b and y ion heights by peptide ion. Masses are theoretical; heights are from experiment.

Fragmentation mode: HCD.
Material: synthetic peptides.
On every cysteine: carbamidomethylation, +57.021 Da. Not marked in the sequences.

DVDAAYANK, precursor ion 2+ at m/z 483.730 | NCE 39
147.113,0.30 [y_1]|215.103,0.79 [b_2]|261.156,1.00 [y_2]|330.130,0.34 [b_3]|332.193,0.78 [y_3]|401.167,0.06 [b_4]|495.256,0.50 [y_4]|566.293,0.31 [y_5]|637.330,0.25 [y_6]|752.357,0.48 [y_7]

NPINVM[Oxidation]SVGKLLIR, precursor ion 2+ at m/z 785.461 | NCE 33
175.119,0.34 [y_1]|212.103,0.25 [b_2]|288.203,0.08 [y_2]|325.187,1.00 [b_3]|401.287,0.18 [y_3]|439.230,0.37 [b_4]|514.371,0.13 [y_4]|516.815,0.10 [y_9++]|538.298,0.25 [b_5]|566.350,0.10 [y_10++]|
623.371,0.28 [y_11++]|642.466,0.09 [y_5]|679.913,0.10 [y_12++]|685.334,0.09 [b_6]|699.488,0.46 [y_6]|728.439,0.44 [y_13++]|798.556,0.17 [y_7]|885.588,0.42 [y_8]|1032.623,0.54 [y_9]|1131.692,0.30 [y_10]|
1245.735,0.68 [y_11]|1358.819,0.15 [y_12]

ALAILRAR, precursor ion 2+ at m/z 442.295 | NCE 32
175.119,0.42 [y_1]|185.128,1.00 [b_2]|246.156,0.15 [y_2]|256.166,0.56 [b_3]|258.174,0.04 [y_4++]|314.716,0.16 [y_5++]|319.721,0.01 [b_6++]|350.235,0.46 [y_6++]|369.250,0.08 [b_4]|402.257,0.08 [y_3]|
406.777,0.51 [y_7++]|482.334,0.01 [b_5]|515.341,0.24 [y_4]|628.425,0.17 [y_5]|638.435,0.18 [b_6]|699.462,0.41 [y_6]|709.472,0.10 [b_7]|812.547,0.02 [y_7]